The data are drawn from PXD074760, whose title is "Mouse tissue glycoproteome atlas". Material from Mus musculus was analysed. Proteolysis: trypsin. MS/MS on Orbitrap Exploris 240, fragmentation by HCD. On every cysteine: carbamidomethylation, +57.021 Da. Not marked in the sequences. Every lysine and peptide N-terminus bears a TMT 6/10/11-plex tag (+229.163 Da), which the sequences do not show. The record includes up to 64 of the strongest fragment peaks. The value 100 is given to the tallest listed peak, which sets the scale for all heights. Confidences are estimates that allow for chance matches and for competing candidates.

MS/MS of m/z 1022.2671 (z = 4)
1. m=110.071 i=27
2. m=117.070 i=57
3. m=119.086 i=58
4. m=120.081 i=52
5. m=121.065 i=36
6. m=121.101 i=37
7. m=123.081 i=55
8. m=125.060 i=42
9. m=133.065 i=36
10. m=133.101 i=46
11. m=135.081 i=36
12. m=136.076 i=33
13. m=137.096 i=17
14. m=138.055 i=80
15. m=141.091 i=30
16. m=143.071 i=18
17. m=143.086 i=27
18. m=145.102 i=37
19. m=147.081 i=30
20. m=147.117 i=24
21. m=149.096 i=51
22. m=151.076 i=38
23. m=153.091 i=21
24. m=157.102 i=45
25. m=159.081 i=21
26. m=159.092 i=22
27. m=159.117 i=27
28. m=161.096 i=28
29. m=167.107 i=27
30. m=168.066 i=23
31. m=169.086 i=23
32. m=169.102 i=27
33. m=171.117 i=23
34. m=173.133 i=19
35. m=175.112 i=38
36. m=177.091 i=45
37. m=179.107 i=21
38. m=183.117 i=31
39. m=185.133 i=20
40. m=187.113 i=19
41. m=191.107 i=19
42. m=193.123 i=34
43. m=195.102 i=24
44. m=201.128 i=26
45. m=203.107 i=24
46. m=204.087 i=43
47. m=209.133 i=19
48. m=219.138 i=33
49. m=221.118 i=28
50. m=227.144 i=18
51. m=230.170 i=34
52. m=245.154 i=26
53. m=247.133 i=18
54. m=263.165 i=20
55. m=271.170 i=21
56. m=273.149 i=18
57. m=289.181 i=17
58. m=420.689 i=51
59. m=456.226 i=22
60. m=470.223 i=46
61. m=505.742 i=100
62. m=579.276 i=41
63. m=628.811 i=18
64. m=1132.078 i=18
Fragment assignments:
1132.078: y16++
420.689: b6++
470.223: b7++ +V
505.742: b8++ +A
579.276: b9++ +F
628.811: b10++ +V
110.071: imm H
120.081: imm F
136.076: imm Y
159.092: imm W
230.170: intact tag
Match: ADHGDDVAFVFGSYLWDMNLDLTEEEELLKR
Match probability: 60%
Alternative assignments: something else, probability 40%